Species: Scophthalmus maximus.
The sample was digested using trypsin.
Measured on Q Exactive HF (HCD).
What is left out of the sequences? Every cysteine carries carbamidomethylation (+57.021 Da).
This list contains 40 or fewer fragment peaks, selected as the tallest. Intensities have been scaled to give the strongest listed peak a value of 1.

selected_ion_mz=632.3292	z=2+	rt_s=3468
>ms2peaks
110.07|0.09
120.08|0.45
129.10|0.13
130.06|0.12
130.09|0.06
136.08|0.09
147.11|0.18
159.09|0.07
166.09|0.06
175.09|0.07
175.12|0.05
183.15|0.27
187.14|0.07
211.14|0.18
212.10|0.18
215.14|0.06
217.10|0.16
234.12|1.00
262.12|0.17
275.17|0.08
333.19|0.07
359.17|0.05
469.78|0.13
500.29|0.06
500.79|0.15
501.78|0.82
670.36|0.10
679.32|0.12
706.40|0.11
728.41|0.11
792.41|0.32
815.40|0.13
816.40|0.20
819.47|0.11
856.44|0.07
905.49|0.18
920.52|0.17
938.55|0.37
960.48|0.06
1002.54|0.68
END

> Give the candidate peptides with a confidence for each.
NFPLLM[Oxidation]QAWK - 0.99

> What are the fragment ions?
147.11 [y1] | 333.19 [y2] | 679.32 [y5] | 792.41 [y6] | 905.49 [y7] | 1002.54 [y8] | 501.78 [y8++] | 262.12 [b2] | 359.17 [b3] | 129.10 [y1-H2O] | 130.09 [y1-NH3] | 728.41 [y6-CH4SO] | 938.55 [y8-CH4SO] | 469.78 [y8-CH4SO++] | 234.12 [a2] | 183.15 [internal PL-CO] | 211.14 [internal PL] | 670.36 [internal PLLM[Oxidation]QA] | 120.08 [imm. F] | 159.09 [imm. W]

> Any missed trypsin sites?
No, none.

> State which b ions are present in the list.
b2 and b3.

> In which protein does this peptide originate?
aldehyde dehydrogenase (NAD(+)) (LOC118302465, A0A8D3ED83), residues 192 to 201 (not unique: other genes encoding it, 1).